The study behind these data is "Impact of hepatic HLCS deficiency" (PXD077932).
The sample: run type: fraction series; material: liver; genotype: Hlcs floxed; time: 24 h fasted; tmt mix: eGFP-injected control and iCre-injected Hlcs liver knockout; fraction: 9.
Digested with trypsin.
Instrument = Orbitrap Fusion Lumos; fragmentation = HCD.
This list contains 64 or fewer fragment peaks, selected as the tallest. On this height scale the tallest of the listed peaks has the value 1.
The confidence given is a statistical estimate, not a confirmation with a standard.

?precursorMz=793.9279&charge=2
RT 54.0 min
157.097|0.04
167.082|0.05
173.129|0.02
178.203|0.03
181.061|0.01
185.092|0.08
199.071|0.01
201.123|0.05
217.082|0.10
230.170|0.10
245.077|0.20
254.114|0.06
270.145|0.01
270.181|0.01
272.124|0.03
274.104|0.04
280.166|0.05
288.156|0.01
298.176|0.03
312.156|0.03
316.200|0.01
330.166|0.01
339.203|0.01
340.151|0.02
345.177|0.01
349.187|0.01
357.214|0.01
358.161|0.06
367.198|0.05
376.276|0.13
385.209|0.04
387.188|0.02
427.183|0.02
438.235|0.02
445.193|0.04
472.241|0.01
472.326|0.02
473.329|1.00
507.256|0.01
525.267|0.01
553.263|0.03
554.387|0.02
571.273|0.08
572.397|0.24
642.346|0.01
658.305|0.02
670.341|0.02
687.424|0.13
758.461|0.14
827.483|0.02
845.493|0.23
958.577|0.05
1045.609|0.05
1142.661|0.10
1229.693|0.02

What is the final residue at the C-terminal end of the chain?
Lysine (K)

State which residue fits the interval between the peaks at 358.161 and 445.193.
Gap 87.032: serine (S), residue mass 87.032.

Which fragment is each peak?
157.097	int SP-CO
167.082	int SP-H2O
173.129	int IS-CO
185.092	int SP
201.123	int IS
217.082	a(2)
230.170	tag ion
245.077	b(2)
254.114	int SPS-H2O
270.145	int SLS-H2O
272.124	int SPS
274.104	int SAD
280.166	int ISP-H2O
288.156	int SLS
298.176	int ISP
312.156	int DVP
330.166	a(3)
340.151	b(3)-H2O
358.161	b(3)
376.276	y(1)
385.209	int ISPS
387.188	int LSAD
427.183	b(4)-H2O
445.193	b(4)
473.329	y(2)
554.387	y(3)-H2O
571.273	int PSLSAD
572.397	y(3)
687.424	y(4)
758.461	y(5)
827.483	y(6)-H2O
845.493	y(6)
958.577	y(7)
1045.609	y(8)
1142.661	y(9)
1229.693	y(10)

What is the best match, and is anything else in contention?
DEISPSLSADVPK[TMT6plex] 99%

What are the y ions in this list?
y1, y2, y3, y4, y5, y6, y7, y8, y9 and y10.